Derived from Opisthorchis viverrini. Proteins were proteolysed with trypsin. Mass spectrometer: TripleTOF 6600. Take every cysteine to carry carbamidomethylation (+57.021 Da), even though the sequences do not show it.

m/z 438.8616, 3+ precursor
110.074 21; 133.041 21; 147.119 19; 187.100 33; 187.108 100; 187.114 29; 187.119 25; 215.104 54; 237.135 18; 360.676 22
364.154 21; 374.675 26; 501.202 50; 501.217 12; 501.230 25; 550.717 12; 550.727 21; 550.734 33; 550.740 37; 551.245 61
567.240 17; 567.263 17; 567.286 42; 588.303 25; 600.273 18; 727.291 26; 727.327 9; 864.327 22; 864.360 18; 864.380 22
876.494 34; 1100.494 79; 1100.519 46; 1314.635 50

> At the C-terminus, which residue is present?
Lysine, K.

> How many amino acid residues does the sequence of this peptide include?
A total of 10 residues.

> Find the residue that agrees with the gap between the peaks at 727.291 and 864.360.
The distance between the peaks is 137.069, which fits the residue mass of histidine (H), 137.059.

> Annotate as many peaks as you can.
567.263 y4; 727.291 y5 +C; 364.154 y5²⁺; 864.360 y6 +H; 501.202 y7²⁺ +H; 1100.494 y8 +V; 550.740 y8²⁺; 600.273 y9²⁺ +V; 215.104 b2 +DV; 588.303 b5 +VHH; 187.108 a2; 237.135 int(VH); 110.074 Imm-H

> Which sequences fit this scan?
{"DVVHHCPYCK": "99%"}

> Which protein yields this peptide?
LITAF domain-containing protein (T265_09246, A0A074Z6P0), residues 75 to 84 (other genes whose proteins hold it: 1).

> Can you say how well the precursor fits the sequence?
Against the calculated m/z of 438.8621, the error is -1.2 ppm.